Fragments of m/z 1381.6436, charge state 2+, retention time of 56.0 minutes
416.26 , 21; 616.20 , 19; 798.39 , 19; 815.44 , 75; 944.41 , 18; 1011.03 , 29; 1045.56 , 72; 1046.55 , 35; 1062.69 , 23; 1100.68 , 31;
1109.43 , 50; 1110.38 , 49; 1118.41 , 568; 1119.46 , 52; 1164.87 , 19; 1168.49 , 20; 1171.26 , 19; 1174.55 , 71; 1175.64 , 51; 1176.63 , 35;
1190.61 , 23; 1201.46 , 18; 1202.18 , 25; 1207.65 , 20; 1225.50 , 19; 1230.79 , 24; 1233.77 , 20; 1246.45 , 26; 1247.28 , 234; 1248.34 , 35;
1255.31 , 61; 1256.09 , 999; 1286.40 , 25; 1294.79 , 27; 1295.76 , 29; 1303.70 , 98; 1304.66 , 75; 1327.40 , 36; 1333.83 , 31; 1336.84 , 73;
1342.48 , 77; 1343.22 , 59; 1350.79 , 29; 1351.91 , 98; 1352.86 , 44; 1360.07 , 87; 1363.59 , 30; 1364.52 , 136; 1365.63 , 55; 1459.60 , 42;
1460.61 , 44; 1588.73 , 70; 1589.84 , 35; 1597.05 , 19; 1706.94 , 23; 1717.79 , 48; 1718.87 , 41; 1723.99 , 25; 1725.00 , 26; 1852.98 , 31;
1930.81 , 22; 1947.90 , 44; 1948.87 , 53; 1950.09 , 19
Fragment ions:
ion	m/z
y3	416.26
y7	815.44
y9	1045.56
y10	1174.55
y11	1303.70
y14	1723.99
y15	1852.98
y18++	1118.41
y20++	1256.09
b11	1459.60
b12	1588.73
b13	1717.79
b15	1947.90
b15-NH3	1930.81
y9 isotope	1046.55
y11 isotope	1304.66
b11 isotope	1460.61
b12 isotope	1589.84
b13 isotope	1718.87
y14 isotope	1725.00
b15 isotope	1948.87
Peptide: HDC[Carbamidomethyl]DLLREQYEEETEAKAELQR [0.99]
Formula: C114H180N34O44S
Calculated monoisotopic mass: 2761.2613 Da
Precursor mass error: +4.1 ppm
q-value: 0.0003
From protein: Myosin-7 (Myh7, Q91Z83)
Residues: 1338-1359
Residues whose order the peaks leave open: H1-D2, C3-D4, L5-R7, Q9-E11, T14-E15, A16-E19, L20-R22

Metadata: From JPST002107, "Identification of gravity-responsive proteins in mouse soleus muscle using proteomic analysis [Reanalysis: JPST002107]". Source species: Mus musculus. Proteomic study of mouse soleus muscle under altered gravity (spaceflight, hypergravity and hindlimb unloading) to find gravity-responsive proteins linked to muscle and bone loss. Muscles from male C57BL/6J mice were analysed against matched controls, and soluble and insoluble protein fractions appear to have been measured separately. The peptides result from digestion with trypsin. Fragmentation was carried out by CID, with LTQ Orbitrap Elite as the instrument. Fragments were measured at unit resolution, so match them within 0.5 m/z.